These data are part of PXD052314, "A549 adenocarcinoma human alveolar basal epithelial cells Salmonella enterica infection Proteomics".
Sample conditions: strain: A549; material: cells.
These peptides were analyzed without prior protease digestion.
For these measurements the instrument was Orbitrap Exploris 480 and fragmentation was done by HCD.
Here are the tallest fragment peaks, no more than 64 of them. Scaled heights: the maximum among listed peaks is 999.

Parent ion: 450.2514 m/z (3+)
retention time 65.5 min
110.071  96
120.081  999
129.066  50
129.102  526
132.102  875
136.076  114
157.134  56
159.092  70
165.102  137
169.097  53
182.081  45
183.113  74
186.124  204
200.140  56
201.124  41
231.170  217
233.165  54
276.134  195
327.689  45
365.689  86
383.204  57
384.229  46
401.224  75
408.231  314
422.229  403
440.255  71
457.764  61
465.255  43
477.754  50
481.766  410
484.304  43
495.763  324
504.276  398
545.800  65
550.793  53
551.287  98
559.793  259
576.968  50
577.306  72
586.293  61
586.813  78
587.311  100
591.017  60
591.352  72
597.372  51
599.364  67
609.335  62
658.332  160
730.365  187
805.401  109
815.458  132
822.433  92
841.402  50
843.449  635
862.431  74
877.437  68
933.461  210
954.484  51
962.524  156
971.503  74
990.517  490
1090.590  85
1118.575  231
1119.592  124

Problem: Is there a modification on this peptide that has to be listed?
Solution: None.

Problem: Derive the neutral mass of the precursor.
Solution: 1347.732 Da = 3 × (m/z − 1.00728).

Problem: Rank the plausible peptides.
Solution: GKAARDMLFQVL, probability 0.99

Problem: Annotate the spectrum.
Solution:
120.081 → b3-H2O++
132.102 → y1+
169.097 → b2-NH3+
186.124 → b2+
200.140 → internal KA
231.170 → y2+
276.134 → internal FQ
365.689 → b7++
422.229 → b8++
484.304 → b5+
495.763 → b9++
550.793 → b10-H2O++
551.287 → b10-NH3++
559.793 → b10++
609.335 → b11++
730.365 → b7+
815.458 → a8+
843.449 → b8+
962.524 → a9+
990.517 → b9+
1090.590 → a10+
1118.575 → b10+

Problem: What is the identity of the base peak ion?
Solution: mz=120.081; ion=b3-H2O++; description=the first 3 residues (GKA), charge 2+ after loss of water

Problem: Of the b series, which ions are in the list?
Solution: b2, b5, b7, b8, b9, b10 and b11.

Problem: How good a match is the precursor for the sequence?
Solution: The mass error is -0.7 ppm, as the calculated m/z is 450.2517.

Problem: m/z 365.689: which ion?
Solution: The signal at m/z 365.689 corresponds to b7++, namely the first 7 residues (GKAARDM), charge 2+.